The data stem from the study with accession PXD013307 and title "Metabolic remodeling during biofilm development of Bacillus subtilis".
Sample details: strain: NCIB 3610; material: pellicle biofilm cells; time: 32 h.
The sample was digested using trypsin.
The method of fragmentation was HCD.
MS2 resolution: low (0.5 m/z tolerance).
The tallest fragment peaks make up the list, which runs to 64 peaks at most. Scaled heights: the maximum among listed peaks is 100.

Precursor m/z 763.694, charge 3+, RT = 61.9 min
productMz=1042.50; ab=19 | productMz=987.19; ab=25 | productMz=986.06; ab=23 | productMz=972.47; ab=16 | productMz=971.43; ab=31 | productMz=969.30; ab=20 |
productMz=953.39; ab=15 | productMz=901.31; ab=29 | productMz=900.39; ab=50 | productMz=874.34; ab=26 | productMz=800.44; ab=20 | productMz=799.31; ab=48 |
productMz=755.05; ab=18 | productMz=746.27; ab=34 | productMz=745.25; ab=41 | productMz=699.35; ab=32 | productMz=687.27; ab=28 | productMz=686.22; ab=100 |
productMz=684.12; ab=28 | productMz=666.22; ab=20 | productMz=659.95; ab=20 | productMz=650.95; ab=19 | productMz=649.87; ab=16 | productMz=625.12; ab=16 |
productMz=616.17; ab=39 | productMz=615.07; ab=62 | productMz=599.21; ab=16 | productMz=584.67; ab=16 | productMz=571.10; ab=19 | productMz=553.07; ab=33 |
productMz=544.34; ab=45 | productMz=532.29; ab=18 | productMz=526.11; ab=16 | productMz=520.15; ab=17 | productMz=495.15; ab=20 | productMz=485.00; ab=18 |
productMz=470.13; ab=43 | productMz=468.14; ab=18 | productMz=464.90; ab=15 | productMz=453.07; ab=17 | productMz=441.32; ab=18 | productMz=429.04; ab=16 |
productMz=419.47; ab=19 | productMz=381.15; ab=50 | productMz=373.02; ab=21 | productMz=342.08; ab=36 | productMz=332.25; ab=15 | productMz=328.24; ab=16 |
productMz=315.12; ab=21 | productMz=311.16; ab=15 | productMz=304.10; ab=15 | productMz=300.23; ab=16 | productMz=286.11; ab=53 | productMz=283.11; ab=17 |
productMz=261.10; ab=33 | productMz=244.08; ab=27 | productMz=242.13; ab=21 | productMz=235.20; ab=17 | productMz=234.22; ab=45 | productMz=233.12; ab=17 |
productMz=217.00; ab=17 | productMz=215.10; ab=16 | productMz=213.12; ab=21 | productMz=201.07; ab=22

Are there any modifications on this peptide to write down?
No.

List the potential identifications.
#1 SSEPDEQTIMEAATIAAYFSK (0.99)

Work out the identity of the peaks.
217.00 → y2-NH3
234.22 → y2
286.11 → b3-H2O
304.10 → b3
381.15 → y3
526.11 → y4-H2O
544.34 → y4
615.07 → y5
659.95 → b12++
686.22 → y6
687.27 → y6 isotope
799.31 → y7
800.44 → y7 isotope
874.34 → b8
900.39 → y8
901.31 → y8 isotope
953.39 → y9-H2O
969.30 → b9-H2O
971.43 → y9
972.47 → y9 isotope
987.19 → b9
1042.50 → y10

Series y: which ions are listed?
y2, y3, y4, y5, y6, y7, y8, y9 and y10.

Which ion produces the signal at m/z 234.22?
m/z 234.22 is y2: the last 2 residues (SK), charge 1+.